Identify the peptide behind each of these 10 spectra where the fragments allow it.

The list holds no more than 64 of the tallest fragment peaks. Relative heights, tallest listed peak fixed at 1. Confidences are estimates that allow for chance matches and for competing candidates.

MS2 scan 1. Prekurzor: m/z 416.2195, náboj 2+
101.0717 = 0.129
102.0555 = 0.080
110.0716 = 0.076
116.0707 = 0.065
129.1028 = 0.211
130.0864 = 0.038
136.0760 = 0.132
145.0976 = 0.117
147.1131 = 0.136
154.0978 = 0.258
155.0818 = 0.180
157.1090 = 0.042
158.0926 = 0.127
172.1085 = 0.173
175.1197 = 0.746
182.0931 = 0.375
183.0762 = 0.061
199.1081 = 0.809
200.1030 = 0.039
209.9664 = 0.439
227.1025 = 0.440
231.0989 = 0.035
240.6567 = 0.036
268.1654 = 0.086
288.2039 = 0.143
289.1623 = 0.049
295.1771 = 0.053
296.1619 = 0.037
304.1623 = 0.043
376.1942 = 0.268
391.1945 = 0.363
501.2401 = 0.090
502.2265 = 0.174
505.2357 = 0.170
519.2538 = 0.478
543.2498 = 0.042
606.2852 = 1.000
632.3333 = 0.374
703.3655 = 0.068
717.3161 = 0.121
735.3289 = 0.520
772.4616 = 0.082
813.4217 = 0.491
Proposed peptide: QAIQSER
Est. probability: 99%
Interpreted peaks:
- a1+, 101.0717
- immonium E, 102.0555
- y1-H2O+, 157.1090
- y1-NH3+, 158.0926
- a2+, 172.1085
- y1+, 175.1197
- b2-H2O+, 182.0931
- b2-NH3+, 183.0762
- b2+, 200.1030
- b3-H2O+, 295.1771
- b3-NH3+, 296.1619
- y2+, 304.1623
- y3+, 391.1945
- y4-H2O+, 501.2401
- y4-NH3+, 502.2265
- y4+, 519.2538
- y5+, 632.3333

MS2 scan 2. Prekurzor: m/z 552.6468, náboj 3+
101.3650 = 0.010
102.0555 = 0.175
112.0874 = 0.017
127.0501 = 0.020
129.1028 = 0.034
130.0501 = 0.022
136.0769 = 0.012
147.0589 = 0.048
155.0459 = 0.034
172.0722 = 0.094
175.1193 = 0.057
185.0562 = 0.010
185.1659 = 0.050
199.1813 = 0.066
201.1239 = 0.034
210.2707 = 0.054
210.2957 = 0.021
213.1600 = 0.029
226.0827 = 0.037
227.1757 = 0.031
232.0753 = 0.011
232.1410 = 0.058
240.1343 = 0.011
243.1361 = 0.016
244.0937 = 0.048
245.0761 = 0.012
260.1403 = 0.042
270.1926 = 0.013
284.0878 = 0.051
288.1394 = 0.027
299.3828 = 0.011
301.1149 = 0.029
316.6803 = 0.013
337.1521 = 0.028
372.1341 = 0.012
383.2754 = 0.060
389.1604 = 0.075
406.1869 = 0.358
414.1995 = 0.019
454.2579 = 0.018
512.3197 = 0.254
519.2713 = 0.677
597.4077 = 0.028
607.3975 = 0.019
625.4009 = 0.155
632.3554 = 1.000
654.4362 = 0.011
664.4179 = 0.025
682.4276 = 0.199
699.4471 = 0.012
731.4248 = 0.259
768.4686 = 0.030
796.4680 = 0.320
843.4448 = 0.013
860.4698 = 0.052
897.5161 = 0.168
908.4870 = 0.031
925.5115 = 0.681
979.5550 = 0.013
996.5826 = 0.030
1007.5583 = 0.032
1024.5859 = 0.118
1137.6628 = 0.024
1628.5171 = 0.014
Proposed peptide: RLLELGNEVIIC[+71.0371]GR
Est. probability: 45%
Other possibilities: RLLEIGNEVIIC[+71.0371]GR (45%)
Mass alone cannot separate the I and L versions.
Interpreted peaks, assuming the first:
- immonium E, 102.0555
- immonium R-NH3, 112.0874
- internal GN, 172.0722
- y1+, 175.1193
- internal VI-CO, 185.1659
- internal LL-CO, 199.1813
- internal VI, 213.1600
- internal NE-H2O, 226.0827
- internal LL, 227.1757
- internal C[+71.0371]G, 232.0753
- y2+, 232.1410
- internal LE, 243.1361
- internal NE, 244.0937
- y4++, 260.1403
- b2+, 270.1926
- internal IC[+71.0371], 288.1394
- internal GNE, 301.1149
- y5++, 316.6803
- b3+, 383.2754
- y3-NH3+, 389.1604
- y3+, 406.1869
- internal ELGN, 414.1995
- b8-H2O++, 454.2579
- b4+, 512.3197
- y4+, 519.2713
- a5+, 597.4077
- b5-H2O+, 607.3975
- b5+, 625.4009
- y5+, 632.3554
- b6-H2O+, 664.4179
- b6+, 682.4276
- y6+, 731.4248
- a7+, 768.4686
- b7+, 796.4680
- y7-NH3+, 843.4448
- y7+, 860.4698
- a8+, 897.5161
- b8-NH3+, 908.4870
- b8+, 925.5115
- a9+, 996.5826
- b9-NH3+, 1007.5583
- b9+, 1024.5859
- b10+, 1137.6628

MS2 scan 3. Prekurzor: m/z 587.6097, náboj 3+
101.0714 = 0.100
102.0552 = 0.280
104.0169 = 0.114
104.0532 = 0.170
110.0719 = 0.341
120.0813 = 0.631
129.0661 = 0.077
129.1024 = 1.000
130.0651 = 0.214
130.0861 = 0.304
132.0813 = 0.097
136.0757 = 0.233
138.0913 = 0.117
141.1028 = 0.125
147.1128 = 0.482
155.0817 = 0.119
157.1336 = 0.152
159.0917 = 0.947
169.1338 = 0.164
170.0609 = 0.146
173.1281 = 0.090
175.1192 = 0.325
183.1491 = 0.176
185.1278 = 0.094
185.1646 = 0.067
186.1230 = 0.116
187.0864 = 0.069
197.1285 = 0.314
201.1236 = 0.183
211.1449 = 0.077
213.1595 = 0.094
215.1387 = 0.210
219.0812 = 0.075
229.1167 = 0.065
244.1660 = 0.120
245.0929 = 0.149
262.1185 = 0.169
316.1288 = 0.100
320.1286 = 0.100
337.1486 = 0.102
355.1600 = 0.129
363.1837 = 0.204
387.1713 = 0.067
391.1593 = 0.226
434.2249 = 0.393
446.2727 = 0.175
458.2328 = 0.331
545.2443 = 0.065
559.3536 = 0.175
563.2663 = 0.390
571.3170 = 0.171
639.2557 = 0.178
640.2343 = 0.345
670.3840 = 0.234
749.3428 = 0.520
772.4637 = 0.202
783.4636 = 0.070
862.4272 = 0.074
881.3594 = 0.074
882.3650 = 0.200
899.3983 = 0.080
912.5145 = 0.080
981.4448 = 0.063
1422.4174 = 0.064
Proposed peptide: QFEHDIEIWEASEK
Est. probability: 90%
Interpreted peaks:
- a1+, 101.0714
- immonium E, 102.0552
- immonium H, 110.0719
- immonium F, 120.0813
- y1-H2O+, 129.1024
- y1-NH3+, 130.0861
- y1+, 147.1128
- immonium W, 159.0917
- internal DI-CO, 201.1236
- internal DI, 229.1167
- internal WE, 316.1288
- b5-H2O++, 320.1286
- y3+, 363.1837
- b3-H2O+, 387.1713
- y4+, 434.2249
- y5+, 563.2663
- b5-H2O+, 639.2557
- b5-NH3+, 640.2343
- y6+, 749.3428
- y7+, 862.4272
- b7-NH3+, 882.3650
- b7+, 899.3983

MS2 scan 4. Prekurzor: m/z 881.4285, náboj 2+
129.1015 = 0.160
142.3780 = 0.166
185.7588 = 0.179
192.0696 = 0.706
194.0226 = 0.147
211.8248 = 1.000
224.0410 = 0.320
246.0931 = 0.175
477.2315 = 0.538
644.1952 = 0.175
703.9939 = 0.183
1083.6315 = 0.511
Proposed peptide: NMDGNM[+15.9949]PLALVIGSEGK
Est. probability: 55%
Interpreted peaks:
- y1-H2O+, 129.1015
- b2+, 246.0931
- y5+, 477.2315
- y11+, 1083.6315

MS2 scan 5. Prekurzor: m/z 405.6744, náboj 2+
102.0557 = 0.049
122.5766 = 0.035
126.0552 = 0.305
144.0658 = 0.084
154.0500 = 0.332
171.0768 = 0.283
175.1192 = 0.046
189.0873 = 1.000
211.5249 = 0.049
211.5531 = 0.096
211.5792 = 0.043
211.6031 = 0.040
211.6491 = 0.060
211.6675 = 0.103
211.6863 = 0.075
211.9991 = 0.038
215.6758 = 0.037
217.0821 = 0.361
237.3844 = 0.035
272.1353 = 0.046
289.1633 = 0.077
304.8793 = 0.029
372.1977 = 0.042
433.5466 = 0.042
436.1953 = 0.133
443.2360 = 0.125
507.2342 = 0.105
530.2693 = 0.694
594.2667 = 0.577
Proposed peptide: SESAM[+15.9949]NR
Est. probability: 99%
Interpreted peaks:
- immonium E, 102.0557
- y1+, 175.1192
- a2+, 189.0873
- b2+, 217.0821
- y2-NH3+, 272.1353
- y2+, 289.1633
- y3-CH4SO+, 372.1977
- y3+, 436.1953
- y4-CH4SO+, 443.2360
- y4+, 507.2342
- y5-CH4SO+, 530.2693
- y5+, 594.2667

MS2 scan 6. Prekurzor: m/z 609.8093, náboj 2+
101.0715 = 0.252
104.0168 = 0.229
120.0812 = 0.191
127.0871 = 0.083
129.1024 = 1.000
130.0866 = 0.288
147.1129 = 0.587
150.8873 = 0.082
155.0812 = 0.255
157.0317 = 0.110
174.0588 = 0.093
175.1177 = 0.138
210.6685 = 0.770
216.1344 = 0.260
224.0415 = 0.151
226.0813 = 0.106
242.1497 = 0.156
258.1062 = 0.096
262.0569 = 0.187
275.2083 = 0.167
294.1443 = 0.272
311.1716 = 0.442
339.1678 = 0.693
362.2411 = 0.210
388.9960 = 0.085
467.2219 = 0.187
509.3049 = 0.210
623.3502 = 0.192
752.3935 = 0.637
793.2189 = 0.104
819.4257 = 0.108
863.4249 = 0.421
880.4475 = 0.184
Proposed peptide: [-17.0265]-QNLQENFSKK
Est. probability: 99%
Interpreted peaks:
- immonium Q, 101.0715
- immonium F, 120.0812
- y1-H2O+, 129.1024
- y1-NH3+, 130.0866
- y1+, 147.1129
- internal SK, 216.1344
- b2+, 226.0813
- internal LQ, 242.1497
- internal QE, 258.1062
- y2+, 275.2083
- a3+, 311.1716
- b3+, 339.1678
- y3+, 362.2411
- b4+, 467.2219
- y4+, 509.3049
- y5+, 623.3502
- y6+, 752.3935
- y7-NH3+, 863.4249
- y7+, 880.4475

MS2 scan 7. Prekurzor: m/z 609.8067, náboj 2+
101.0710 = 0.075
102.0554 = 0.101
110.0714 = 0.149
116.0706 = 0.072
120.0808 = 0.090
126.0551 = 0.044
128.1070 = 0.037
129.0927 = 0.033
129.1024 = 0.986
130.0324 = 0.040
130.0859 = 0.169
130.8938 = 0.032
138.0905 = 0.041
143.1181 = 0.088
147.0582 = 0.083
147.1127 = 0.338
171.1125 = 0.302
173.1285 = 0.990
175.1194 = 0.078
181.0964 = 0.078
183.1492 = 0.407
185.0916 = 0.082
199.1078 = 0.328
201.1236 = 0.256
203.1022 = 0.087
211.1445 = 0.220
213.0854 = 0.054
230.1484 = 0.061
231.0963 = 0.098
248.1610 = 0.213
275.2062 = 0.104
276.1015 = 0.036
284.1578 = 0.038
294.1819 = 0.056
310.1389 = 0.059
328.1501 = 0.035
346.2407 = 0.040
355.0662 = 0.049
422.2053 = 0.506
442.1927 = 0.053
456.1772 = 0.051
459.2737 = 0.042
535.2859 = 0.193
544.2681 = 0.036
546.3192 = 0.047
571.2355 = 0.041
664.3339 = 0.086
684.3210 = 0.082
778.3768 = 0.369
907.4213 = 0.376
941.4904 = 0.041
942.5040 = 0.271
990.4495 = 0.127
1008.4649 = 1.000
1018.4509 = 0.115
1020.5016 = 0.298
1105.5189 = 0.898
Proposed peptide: LPTENELC[+71.0371]TK
Est. probability: 90%
Interpreted peaks:
- immonium E, 102.0554
- y1-H2O+, 129.1024
- y1-NH3+, 130.0859
- y1+, 147.1127
- internal PT-CO, 171.1125
- internal PT-H2O, 181.0964
- a2+, 183.1492
- internal PT, 199.1078
- internal TE-CO, 203.1022
- b2+, 211.1445
- internal TE-H2O, 213.0854
- y2-H2O+, 230.1484
- internal TE, 231.0963
- y2+, 248.1610
- internal C[+71.0371]T, 276.1015
- b3-H2O+, 294.1819
- internal PTE-H2O, 310.1389
- internal PTE, 328.1501
- y3+, 422.2053
- internal PTEN, 442.1927
- y4+, 535.2859
- internal PTENE, 571.2355
- y5+, 664.3339
- b6+, 684.3210
- y6+, 778.3768
- y7+, 907.4213
- y8-H2O+, 990.4495
- y8+, 1008.4649
- y9+, 1105.5189

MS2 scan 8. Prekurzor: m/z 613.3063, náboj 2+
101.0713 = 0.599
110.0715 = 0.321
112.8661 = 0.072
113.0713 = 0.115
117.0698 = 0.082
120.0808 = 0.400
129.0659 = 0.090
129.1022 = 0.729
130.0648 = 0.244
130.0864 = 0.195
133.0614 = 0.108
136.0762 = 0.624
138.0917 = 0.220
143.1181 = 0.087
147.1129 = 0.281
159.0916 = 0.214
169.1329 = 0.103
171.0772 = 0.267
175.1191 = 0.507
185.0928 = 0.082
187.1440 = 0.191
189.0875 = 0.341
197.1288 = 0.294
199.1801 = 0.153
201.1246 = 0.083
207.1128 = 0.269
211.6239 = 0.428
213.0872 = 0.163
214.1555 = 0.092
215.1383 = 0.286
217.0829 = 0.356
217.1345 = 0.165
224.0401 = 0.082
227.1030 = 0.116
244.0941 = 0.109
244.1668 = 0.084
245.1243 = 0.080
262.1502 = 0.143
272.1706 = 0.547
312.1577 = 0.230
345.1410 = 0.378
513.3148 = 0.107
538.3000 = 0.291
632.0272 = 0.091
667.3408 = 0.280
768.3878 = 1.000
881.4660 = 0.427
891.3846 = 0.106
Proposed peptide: TDQLTELYSR
Est. probability: 99%
Interpreted peaks:
- immonium Q, 101.0713
- immonium Y, 136.0762
- y1+, 175.1191
- a2+, 189.0875
- b2+, 217.0829
- y2-NH3+, 245.1243
- y2+, 262.1502
- b3+, 345.1410
- y4+, 538.3000
- y5+, 667.3408
- y6+, 768.3878
- y7+, 881.4660

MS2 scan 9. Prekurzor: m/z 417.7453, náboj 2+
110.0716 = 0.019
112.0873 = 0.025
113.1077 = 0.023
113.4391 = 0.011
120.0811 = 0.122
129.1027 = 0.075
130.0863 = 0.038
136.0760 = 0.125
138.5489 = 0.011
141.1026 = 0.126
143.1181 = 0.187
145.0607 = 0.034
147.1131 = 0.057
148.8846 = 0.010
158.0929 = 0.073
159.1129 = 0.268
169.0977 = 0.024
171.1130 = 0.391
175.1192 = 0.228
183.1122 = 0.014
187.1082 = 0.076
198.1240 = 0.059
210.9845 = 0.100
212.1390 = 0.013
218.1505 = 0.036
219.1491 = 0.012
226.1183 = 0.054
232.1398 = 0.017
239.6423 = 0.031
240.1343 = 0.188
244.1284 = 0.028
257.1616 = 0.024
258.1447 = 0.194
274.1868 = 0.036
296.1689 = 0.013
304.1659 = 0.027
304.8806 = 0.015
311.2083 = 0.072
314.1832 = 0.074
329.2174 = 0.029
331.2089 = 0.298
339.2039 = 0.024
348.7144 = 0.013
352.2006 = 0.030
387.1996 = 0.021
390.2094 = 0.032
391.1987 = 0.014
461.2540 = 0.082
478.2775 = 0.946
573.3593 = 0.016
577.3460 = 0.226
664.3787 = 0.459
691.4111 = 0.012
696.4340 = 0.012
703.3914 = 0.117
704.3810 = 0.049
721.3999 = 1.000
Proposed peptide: LGSVFGVR
Est. probability: 99%
Interpreted peaks:
- immonium R-NH3, 112.0873
- immonium F, 120.0811
- a2+, 143.1181
- internal GS, 145.0607
- y1-NH3+, 158.0929
- internal SV-CO, 159.1129
- internal SV-H2O, 169.0977
- b2+, 171.1130
- y1+, 175.1192
- internal SV, 187.1082
- internal GSV-H2O, 226.1183
- y4++, 239.6423
- b3-H2O+, 240.1343
- internal GSV, 244.1284
- y2-NH3+, 257.1616
- b3+, 258.1447
- y2+, 274.1868
- internal VFG, 304.1659
- y3-NH3+, 314.1832
- y3+, 331.2089
- b4-H2O+, 339.2039
- y7-H2O++, 352.2006
- internal GSVF, 391.1987
- y4-NH3+, 461.2540
- y4+, 478.2775
- y5+, 577.3460
- y6+, 664.3787
- y7-H2O+, 703.3914
- y7+, 721.3999

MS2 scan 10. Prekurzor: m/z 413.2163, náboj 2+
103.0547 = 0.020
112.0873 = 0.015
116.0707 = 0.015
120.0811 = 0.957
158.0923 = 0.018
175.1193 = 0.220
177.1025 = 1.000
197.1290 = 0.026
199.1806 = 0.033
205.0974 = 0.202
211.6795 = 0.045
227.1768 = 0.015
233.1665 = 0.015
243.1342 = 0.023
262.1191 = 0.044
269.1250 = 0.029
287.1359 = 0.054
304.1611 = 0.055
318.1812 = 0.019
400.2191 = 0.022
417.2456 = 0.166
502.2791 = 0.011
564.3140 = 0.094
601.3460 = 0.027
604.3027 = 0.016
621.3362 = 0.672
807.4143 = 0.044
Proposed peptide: GFGFIER
Est. probability: 99%
Interpreted peaks:
- immonium R-NH3, 112.0873
- immonium F, 120.0811
- y1-NH3+, 158.0923
- y1+, 175.1193
- a2+, 177.1025
- b2+, 205.0974
- internal IE, 243.1342
- b3+, 262.1191
- y2-NH3+, 287.1359
- y2+, 304.1611
- internal GFI, 318.1812
- y3-NH3+, 400.2191
- y3+, 417.2456
- y4+, 564.3140
- y5+, 621.3362

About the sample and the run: The origin of the sample is Bacillus subtilis subsp. subtilis str. 168. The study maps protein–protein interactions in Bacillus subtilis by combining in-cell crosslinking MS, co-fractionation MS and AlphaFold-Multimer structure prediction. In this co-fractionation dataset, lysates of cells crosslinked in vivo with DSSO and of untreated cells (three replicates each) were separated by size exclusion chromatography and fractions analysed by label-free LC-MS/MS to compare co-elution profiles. Proteolytic enzyme: trypsin. MS/MS acquired on Q Exactive.